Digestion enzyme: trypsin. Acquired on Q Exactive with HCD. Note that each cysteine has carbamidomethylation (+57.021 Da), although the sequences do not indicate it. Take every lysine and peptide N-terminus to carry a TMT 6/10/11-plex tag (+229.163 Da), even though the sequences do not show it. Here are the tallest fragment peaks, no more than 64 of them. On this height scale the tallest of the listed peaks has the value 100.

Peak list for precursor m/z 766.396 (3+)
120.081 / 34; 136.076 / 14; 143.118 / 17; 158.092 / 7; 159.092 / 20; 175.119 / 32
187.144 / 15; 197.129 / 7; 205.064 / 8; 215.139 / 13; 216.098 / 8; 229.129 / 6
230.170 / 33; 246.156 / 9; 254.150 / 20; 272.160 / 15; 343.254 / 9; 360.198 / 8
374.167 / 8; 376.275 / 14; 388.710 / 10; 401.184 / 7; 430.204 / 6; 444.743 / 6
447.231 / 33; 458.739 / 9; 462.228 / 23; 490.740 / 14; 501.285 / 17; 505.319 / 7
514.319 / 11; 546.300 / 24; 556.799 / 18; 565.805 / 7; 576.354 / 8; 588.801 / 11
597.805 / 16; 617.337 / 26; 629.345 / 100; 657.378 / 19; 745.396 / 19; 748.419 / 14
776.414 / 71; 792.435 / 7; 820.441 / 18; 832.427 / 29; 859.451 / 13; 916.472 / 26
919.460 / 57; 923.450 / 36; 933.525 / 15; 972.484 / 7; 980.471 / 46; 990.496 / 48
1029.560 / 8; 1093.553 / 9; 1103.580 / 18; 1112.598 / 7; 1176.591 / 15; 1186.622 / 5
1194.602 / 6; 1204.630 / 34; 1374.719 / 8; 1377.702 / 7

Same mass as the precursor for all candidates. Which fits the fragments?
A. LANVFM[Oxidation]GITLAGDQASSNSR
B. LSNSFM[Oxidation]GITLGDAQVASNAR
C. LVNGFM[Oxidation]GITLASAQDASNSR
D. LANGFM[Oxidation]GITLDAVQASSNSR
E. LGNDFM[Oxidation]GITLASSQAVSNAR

Option E. How many b and y ions does each candidate match? 2 for A, 7 for B, 2 for C, 3 for D and 20 for E.

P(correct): 99%
Ions assigned:
120.08 Imm-F
158.09 y1-NH3
175.12 y1
187.14 internal-IT-CO
197.13 internal-IT-H2O
205.06 internal-M[Oxidation]G
215.14 internal-IT
216.10 internal-SQ
229.13 y2-NH3
230.17 tag ion
246.16 y2
254.15 internal-GIT-H2O
272.16 internal-GIT
343.25 b1
360.20 y3
374.17 internal-ASSQ
430.20 y4-NH3
447.23 y4
514.32 b3
546.30 y5
617.34 y6
629.35 b4
745.40 y7
748.42 a5
776.41 b5
832.43 y8
859.45 b6-CH4SO
916.47 b7-CH4SO
919.46 y9
923.45 b6
972.48 y10-H2O
980.47 b7
990.50 y10
1029.56 b8-CH4SO
1093.55 b8
1103.58 y11
1176.59 b9-H2O
1186.62 y12-H2O
1194.60 b9
1204.63 y12